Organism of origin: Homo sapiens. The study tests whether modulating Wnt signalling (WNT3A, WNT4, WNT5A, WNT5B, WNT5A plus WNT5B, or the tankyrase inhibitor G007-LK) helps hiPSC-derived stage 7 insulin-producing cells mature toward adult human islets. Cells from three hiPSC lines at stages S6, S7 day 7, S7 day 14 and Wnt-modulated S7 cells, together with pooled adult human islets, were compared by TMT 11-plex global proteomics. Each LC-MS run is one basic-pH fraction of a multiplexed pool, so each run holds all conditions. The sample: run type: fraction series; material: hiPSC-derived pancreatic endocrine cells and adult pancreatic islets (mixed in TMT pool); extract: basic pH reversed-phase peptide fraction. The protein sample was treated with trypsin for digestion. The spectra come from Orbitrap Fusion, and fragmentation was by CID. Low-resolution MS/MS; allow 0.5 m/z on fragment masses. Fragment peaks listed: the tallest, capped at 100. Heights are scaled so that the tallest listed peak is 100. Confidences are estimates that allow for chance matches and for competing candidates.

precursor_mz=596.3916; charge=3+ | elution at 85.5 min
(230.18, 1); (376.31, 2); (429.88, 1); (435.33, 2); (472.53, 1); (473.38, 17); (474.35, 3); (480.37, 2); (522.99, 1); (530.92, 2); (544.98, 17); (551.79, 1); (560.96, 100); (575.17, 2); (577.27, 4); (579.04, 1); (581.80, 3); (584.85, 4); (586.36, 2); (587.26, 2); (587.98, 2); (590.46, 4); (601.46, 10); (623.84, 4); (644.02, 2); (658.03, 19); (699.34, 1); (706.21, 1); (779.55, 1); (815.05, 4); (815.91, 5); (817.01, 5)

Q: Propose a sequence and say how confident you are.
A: [TMT6plex]-LK[TMT6plex]GTTELLPK[TMT6plex]
Confidence: very high, 99%
Alternative assignments: none

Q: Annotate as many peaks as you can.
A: 376.31: y1; 473.38: y2; 474.35: y2 13C; 544.98: b6(2+); 586.36: y3; 590.46: parent-H2O(3+); 601.46: b7(2+); 658.03: b8(2+)

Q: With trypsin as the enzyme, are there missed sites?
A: The number of missed sites is 1: after K2.